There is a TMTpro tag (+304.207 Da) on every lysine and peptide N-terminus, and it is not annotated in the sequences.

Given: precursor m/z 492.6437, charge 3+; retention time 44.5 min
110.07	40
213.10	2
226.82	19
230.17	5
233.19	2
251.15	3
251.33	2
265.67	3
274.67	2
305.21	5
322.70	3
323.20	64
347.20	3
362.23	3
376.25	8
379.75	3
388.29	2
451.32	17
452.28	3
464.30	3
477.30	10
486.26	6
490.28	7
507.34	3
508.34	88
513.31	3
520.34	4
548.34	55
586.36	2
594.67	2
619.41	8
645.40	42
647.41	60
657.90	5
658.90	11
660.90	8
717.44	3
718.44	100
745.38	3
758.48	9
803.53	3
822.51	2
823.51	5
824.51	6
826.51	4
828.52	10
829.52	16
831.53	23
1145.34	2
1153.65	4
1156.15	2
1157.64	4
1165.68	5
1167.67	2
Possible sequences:
- ATAVAIHGK | 99%
Mods: only the fixed ones; Chemical formula: C54[13C]14H116N14[15N]4O17; Calculated monoisotopic mass: 1474.9117 Da; Error: -1.6 ppm; Intensity explained: 79%; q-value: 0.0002; Order not shown by the fragments: none
Peak assignments:
  718.44 b5
  508.34 y2
  323.20 y3 2+
  647.41 b4
  548.34 b3
  645.40 y3
  110.07 immonium H
  831.53 b6
  451.32 y1
  829.52 y5
  477.30 b2
  758.48 y4
  376.25 b1
  619.41 a4
  305.21 cleaved tag
  520.34 a3
  803.53 a6
  379.75 y4 2+
  251.15 internal-IH
  513.31 b8 2+

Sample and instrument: Proteins were subjected to digestion with trypsin. The experiment used Orbitrap Fusion Lumos as its mass spectrometer.